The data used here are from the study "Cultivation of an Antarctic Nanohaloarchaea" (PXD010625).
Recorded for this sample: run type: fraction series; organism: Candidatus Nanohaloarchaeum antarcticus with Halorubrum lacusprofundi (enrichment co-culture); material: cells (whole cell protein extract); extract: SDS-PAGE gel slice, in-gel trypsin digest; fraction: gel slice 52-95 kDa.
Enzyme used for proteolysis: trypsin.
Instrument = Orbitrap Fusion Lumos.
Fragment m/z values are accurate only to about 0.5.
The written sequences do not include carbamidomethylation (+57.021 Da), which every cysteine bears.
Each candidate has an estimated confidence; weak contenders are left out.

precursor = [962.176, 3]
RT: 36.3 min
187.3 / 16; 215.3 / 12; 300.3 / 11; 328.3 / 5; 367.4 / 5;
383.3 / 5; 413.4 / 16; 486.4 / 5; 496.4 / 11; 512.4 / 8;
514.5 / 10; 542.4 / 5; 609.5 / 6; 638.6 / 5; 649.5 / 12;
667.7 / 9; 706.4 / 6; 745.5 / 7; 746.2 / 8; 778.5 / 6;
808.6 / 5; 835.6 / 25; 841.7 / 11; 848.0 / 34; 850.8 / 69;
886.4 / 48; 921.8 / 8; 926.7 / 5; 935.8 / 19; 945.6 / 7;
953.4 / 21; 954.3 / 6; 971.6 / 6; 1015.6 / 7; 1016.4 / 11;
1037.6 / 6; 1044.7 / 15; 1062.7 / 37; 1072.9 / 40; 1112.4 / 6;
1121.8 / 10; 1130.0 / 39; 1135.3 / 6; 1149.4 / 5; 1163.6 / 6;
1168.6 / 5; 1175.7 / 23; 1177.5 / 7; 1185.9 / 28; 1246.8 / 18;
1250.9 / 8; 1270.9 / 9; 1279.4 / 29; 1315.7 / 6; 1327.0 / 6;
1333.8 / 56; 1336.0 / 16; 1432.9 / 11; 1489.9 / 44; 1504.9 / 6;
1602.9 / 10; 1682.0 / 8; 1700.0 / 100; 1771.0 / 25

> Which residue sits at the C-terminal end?
Arginine [R].

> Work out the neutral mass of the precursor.
A neutral mass of 2883.506 Da follows from (m/z − 1.00728) × 3.

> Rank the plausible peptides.
TILGELNGGCVAPIGVSALVQGEHVHTR
Confidence in the match: firm
Other candidates: nothing close

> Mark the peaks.
y(3) at 413.4 | y(4) at 512.4 | y(5) at 649.5 | y(6) at 778.5 | y(7) at 835.6 | y(9) at 1062.7 | y(10) at 1175.7 | y(11) at 1246.8 | y(12) at 1333.8 | y(12)^2+ at 667.7 | y(13) at 1432.9 | y(14) at 1489.9 | y(14)^2+ at 745.5 | y(15) at 1602.9 | y(16) at 1700.0 | y(16)^2+ at 850.8 | y(17) at 1771.0 | y(17)^2+ at 886.4 | y(18)^2+ at 935.8 | y(21)^2+ at 1072.9 | y(22)^2+ at 1130.0 | y(24)^2+ at 1250.9 | y(25)^2+ at 1279.4 | y(26)^2+ at 1336.0 | b(2) at 215.3 | b(3) at 328.3 | b(5) at 514.5 | y(8)-H2O at 945.6 | y(12)-H2O at 1315.7 | y(16)-H2O^2+ at 841.7 | y(18)-H2O^2+ at 926.7 | b(4)-H2O at 367.4 | b(5)-H2O at 496.4 | b(6)-H2O at 609.5 | b(12)-NH3 at 1168.6 | a(2) at 187.3 | a(3) at 300.3 | a(5) at 486.4 | a(18) or y(16)-H2O at 1682.0

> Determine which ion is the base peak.
Assignment for m/z 1700.0: y(16), i.e. the last 16 residues (PIGVSALVQGEHVHTR), charge 1+.

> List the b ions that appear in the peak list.
b2, b3 and b5.